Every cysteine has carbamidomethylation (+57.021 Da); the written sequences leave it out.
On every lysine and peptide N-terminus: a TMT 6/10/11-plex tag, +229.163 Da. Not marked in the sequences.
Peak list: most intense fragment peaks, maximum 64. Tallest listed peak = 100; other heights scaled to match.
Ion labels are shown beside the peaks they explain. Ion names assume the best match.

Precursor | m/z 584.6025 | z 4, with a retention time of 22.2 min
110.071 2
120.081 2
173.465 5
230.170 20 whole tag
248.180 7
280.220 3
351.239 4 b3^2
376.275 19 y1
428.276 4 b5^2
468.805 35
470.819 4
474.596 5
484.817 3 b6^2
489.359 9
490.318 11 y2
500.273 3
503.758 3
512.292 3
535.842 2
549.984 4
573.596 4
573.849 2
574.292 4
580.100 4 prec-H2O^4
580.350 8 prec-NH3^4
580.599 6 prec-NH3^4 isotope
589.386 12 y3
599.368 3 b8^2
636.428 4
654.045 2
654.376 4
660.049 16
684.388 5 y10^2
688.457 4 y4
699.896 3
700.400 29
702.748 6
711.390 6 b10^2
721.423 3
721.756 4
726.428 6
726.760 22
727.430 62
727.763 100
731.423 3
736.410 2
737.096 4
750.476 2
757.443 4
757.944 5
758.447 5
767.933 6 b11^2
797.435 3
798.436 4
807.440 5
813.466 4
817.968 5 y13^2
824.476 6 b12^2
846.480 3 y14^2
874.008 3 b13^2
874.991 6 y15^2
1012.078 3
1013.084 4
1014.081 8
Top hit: KGGPGITQSDLLVVNK with a sodium ion in place of a proton (+21.982 Da); the site is not settled
Conf.: very likely, 90%
Neutral mass: 2334.381 Da

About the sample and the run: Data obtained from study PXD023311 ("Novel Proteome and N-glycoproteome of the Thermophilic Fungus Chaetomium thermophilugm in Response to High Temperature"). The analysed material came from Thermochaetoides thermophila. Recorded for this sample: strain: CGMCC 3.17990; material: mycelium; medium: CCM medium; time: 3 days growth; temperature: 30, 50 and 55 °C mixed in one TMT set; fraction: 1. Peptides were produced with trypsin as the protease. Acquisition: HCD on Q Exactive Plus.